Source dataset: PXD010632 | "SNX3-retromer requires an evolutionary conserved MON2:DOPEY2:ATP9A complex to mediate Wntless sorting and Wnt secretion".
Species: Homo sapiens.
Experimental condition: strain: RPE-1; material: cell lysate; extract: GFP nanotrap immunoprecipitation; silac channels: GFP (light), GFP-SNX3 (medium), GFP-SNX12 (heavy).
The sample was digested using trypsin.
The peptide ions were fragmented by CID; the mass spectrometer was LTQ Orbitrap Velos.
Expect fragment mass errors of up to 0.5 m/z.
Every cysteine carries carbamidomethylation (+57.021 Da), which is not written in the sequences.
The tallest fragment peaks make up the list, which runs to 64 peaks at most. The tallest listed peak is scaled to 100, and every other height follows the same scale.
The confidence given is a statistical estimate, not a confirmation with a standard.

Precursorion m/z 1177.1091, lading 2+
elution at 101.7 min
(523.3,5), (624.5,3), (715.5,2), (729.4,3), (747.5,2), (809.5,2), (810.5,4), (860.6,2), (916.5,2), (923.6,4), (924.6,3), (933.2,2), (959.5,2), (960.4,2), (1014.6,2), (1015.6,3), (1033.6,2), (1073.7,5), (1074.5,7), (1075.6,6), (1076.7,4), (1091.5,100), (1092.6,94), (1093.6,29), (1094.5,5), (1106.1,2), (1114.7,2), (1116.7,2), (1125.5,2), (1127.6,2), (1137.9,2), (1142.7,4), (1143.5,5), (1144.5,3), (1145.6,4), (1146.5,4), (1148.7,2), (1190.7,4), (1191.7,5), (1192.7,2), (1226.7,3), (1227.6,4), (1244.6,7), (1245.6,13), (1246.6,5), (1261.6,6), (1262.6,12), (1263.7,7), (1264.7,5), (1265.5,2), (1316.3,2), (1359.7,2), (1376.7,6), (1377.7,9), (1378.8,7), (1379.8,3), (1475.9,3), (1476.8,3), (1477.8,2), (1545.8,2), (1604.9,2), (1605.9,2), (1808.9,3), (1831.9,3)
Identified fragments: {"y(10)": 1091.5, "b(12)-NH3": 1245.6, "b(12)": 1262.6, "b(12)+i": 1263.7, "y(12)": 1261.6, "y(13)": 1376.7, "y(4)": 523.3, "b(12)-NH3+i": 1246.6, "b(11)-NH3": 1146.5, "b(11)-H2O": 1145.6, "y(11)": 1190.7, "y(8)": 923.6, "y(14)+i": 1476.8, "y(14)": 1475.9, "y(5)": 624.5, "y(8)+i": 924.6, "y(7)": 809.5}
Candidates:
* TETITGFQVDAVPANGQTPIQR[Label:13C(6)15N(4)], 90%
Modified residues: a heavy SILAC label on R22 | Calculated monoisotopic mass: 2352.1949 Da | Share of listed intensity explained: 41% | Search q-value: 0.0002 | Source protein: Fibronectin (FN1, P02751) | Location: 1929-1950 | Precursor neutral mass: 2352.204 Da | Residues whose order the peaks leave open: T1-Q8, P13-A14, G16-Q17, P19-R22